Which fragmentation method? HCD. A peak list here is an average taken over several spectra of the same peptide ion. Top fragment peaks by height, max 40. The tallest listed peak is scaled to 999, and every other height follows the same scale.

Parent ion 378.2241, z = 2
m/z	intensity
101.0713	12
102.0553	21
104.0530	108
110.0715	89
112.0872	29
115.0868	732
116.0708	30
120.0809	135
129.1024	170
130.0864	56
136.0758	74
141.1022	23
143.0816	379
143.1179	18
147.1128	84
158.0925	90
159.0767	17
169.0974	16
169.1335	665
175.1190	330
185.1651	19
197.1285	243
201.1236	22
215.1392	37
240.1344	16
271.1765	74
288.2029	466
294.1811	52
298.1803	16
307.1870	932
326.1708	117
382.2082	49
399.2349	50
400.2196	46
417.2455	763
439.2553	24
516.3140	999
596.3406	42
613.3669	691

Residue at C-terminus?
Arginine (R).

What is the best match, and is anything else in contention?
AAPVELR
P(correct): 99%

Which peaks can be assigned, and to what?
102.0553,imm. E
112.0872,imm. R-NH3
115.0868,a2
141.1022,internal-AP-CO
143.0816,b2
158.0925,y1-NH3
169.0974,internal-AP
169.1335,internal-PV-CO
175.1190,y1
197.1285,internal-PV
240.1344,b3
271.1765,y2-NH3
288.2029,y2
298.1803,y5-H2O 2+
307.1870,y5 2+
326.1708,internal-PVE
399.2349,y3-H2O
400.2196,y3-NH3
417.2455,y3
439.2553,internal-PVEL
516.3140,y4
596.3406,y5-NH3
613.3669,y5

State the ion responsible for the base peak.
The peak at m/z 516.3140 comes from y4, that is, the last 4 residues (VELR), charge 1+.